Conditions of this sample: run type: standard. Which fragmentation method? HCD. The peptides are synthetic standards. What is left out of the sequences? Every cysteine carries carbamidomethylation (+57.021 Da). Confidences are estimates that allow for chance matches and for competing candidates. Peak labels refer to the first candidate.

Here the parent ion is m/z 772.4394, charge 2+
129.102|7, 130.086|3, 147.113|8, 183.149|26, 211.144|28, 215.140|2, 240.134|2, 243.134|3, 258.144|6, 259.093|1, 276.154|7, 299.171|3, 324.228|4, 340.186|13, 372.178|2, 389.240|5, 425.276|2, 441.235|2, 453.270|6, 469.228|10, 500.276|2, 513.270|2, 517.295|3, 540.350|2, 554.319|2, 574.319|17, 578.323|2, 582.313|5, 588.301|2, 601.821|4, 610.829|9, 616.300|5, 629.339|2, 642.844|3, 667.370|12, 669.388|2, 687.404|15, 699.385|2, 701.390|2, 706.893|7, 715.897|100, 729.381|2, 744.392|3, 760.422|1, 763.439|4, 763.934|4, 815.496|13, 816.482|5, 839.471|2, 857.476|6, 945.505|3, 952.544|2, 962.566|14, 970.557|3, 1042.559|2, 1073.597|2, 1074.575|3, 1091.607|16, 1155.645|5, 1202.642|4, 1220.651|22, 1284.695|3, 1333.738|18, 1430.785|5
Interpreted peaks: 129.102 = y1-18; 130.086 = y1-17; 147.113 = y1; 183.149 = a2; 211.144 = b2; 215.140 = internal LE-28; 243.134 = internal LE; 258.144 = y2-18; 259.093 = internal EE; 276.154 = y2; 299.171 = internal LGQ; 324.228 = b3; 340.186 = internal PLE; 372.178 = internal LEE; 389.240 = y3; 425.276 = a4; 453.270 = b4; 469.228 = internal PLEE; 517.295 = y4; 554.319 = a5; 574.319 = y5; 578.323 = b10^2; 582.313 = b5; 601.821 = y10-18^2; 610.829 = y10^2; 616.300 = internal PLEEF; 667.370 = y11^2; 669.388 = y6-18; 687.404 = y6; 699.385 = b12^2; 701.390 = a6; 706.893 = y12-18^2; 715.897 = y12^2; 729.381 = b6; 744.392 = internal PLEEFK; 763.439 = parent-18^2; 763.934 = parent-17^2; 815.496 = y7; 839.471 = b7-18; 857.476 = b7; 952.544 = b8-18; 962.566 = y8; 970.557 = b8; 1073.597 = y9-18; 1074.575 = y9-17; 1091.607 = y9; 1155.645 = b10; 1202.642 = y10-18; 1220.651 = y10; 1333.738 = y11; 1430.785 = y12
Shortlist: {"IPLEEFKLGQLEK": "high, 99%"}
Calculated mass: 1542.8657 Da; Bonds covered: 12 of 12; Residues the ladder does not order: none